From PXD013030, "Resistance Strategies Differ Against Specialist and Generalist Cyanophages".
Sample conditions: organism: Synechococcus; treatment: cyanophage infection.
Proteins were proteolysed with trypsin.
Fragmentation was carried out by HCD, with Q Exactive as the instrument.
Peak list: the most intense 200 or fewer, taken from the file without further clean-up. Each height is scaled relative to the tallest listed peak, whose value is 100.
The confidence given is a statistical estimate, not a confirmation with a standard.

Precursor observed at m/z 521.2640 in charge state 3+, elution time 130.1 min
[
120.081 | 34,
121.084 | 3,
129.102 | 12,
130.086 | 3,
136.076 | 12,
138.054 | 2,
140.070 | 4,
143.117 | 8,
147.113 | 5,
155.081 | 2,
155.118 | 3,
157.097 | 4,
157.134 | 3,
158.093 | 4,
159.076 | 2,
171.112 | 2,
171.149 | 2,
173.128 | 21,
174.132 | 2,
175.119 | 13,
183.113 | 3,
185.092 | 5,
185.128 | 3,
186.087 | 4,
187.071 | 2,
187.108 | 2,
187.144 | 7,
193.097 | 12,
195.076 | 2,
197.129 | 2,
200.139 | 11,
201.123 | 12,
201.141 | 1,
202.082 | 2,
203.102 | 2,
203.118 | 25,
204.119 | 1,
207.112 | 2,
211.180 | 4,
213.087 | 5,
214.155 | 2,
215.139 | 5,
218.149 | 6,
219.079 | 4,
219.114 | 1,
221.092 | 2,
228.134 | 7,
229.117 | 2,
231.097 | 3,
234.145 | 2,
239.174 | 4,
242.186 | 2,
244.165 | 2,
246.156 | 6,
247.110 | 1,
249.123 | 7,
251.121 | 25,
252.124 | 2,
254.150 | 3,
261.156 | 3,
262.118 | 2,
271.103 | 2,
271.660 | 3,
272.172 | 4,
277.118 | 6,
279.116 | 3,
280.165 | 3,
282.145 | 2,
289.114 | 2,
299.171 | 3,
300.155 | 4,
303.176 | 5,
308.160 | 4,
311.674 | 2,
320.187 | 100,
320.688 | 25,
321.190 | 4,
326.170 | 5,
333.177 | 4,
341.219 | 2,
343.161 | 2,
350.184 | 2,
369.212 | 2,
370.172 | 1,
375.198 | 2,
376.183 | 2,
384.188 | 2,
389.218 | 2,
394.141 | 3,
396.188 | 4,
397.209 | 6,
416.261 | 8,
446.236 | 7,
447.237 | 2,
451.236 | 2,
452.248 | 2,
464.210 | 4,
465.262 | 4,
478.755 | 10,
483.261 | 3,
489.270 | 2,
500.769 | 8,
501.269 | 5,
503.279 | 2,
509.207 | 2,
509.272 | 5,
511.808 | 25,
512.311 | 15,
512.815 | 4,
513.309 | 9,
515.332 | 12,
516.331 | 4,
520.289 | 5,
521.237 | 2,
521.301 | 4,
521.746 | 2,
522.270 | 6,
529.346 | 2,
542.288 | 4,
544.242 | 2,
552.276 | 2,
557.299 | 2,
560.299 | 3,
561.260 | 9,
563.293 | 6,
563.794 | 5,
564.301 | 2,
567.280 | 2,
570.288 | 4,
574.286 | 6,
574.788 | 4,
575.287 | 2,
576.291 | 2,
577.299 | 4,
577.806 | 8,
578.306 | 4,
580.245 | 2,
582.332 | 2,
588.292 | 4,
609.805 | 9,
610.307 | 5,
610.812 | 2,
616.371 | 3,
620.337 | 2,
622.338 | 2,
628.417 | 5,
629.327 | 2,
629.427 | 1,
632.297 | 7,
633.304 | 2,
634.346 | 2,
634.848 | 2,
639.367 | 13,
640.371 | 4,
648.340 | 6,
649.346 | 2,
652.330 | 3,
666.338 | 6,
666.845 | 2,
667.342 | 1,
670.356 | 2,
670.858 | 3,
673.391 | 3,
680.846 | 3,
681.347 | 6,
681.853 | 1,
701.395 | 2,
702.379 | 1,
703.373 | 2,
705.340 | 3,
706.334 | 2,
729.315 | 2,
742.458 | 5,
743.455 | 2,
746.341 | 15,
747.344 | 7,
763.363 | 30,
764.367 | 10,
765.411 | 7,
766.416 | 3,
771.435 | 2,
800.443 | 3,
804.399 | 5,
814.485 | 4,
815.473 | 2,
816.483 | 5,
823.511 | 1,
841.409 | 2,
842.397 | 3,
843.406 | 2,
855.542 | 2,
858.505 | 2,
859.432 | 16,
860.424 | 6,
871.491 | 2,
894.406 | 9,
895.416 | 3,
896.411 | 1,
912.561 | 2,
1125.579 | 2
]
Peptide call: ETLAM[Oxidation]VFDPPNRR
How sure: high, 99%
Close rivals: none
Monoisotopic mass: 1560.7719 Da
Measured neutral mass: 1560.770 Da
Fragment ions: 175.119 (y(1)) | 271.660 (y(4)^2+) | 639.367 (y(5)) | 320.187 (y(5)^2+) | 451.236 (y(7)^2+) | 500.769 (y(8)^2+) | 574.286 (y(9)^2+) | 609.805 (y(10)^2+) | 231.097 (b(2)) | 158.093 (y(1)-NH3) | 622.338 (y(5)-NH3) | 311.674 (y(5)-NH3^2+) | 542.288 (y(9)-CH4SO^2+) | 577.806 (y(10)-CH4SO^2+) | 213.087 (b(2)-H2O) | 326.170 (b(3)-H2O) | 397.209 (b(4)-H2O) | 544.242 (b(5)-H2O) | 203.102 (a(2)) | 509.207 (int M[Oxidation]VFD) | 120.081 (Imm-F) | 121.084 (Imm-F iso1) | 320.688 (y(5)^2+ iso1) | 321.190 (y(5)^2+ iso2) | 501.269 (y(8)^2+ iso1) | 574.788 (y(9)^2+ iso1) | 575.287 (y(9)^2+ iso2) | 578.306 (y(10)-CH4SO^2+ iso1) | 610.307 (y(10)^2+ iso1) | 610.812 (y(10)^2+ iso2) | 640.371 (y(5) iso1)